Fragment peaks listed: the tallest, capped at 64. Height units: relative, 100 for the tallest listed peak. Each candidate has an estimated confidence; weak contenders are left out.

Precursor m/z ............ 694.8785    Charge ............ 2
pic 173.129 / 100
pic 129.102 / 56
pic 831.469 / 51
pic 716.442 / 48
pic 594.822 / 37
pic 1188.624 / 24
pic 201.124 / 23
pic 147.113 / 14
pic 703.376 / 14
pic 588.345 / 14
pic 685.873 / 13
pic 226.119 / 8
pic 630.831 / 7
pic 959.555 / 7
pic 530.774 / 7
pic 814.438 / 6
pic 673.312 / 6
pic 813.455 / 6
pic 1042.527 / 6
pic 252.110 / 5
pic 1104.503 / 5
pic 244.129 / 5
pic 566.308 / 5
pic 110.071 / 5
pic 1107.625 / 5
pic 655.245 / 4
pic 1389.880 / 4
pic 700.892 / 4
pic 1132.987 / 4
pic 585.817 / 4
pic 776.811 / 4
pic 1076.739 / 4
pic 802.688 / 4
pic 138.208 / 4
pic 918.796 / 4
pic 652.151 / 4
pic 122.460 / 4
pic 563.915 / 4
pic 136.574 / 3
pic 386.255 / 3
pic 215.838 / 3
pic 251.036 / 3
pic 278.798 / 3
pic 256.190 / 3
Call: TVGGDKN[+0.9840]GGTRVVK (90%)
Formula: C57H101N19O21
Matched intensity: 74%
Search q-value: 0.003
Species: Mus musculus
Observed mass: 1387.742 Da
Interpreted peaks: y1-H2O (129.102), y1 (147.113), a2 (173.129), b2 (201.124), int. DK (244.129), y11²⁺ (566.308), y12-H2O²⁺ (585.817), y12²⁺ (594.822), b7 (673.312), precursor-H2O²⁺ (685.873), y7 (716.442), y8-H2O (813.455), y8-NH3 (814.438), y8 (831.469), y9 (959.555), y12 (1188.624)

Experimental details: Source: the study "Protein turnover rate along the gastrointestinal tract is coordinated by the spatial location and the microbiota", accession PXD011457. Biological source: Mus musculus. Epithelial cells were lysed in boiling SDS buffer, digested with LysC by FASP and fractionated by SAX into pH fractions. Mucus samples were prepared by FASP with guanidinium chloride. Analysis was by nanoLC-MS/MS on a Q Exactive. Sample conditions: fraction: SAX fraction pH 11. Fragmentation was carried out by HCD.